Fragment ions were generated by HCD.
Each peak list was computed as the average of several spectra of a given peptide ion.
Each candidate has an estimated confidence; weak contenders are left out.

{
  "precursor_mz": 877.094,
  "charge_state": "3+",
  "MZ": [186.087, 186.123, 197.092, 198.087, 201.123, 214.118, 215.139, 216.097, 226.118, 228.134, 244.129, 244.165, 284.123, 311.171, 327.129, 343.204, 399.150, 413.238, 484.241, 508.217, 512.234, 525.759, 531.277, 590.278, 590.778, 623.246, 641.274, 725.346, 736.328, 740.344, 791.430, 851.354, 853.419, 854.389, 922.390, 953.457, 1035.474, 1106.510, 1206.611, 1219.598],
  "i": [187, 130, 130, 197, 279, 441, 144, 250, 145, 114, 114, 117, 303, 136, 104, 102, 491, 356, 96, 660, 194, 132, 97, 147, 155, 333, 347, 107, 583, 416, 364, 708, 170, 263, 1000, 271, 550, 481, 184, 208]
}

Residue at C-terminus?
Arginine, R.

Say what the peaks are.
508.217 is y4; 623.246 is y5; 736.328 is y6; 851.354 is y7; 922.390 is y8; 1035.474 is y9; 1106.510 is y10; 1219.598 is y11; 214.118 is b2; 311.171 is b3; 725.346 is b7; 854.389 is b8; 953.457 is b9; 197.092 is b2-NH3; 186.123 is a2; 198.087 is NT-H2O internal; 216.097 is NT internal; 228.134 is IN internal; 284.123 is PAD internal; 399.150 is PADD internal; 413.238 is LADL internal; 512.234 is PADDI internal; 641.274 is PADDIE internal

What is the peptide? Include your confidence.
VNPADDIEVINTELALADLDTCER
Assignment confidence: 99%

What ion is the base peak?
The peak at m/z 922.390 is the ion y8, which here means the last 8 residues (ADLDTCER), charge 1+.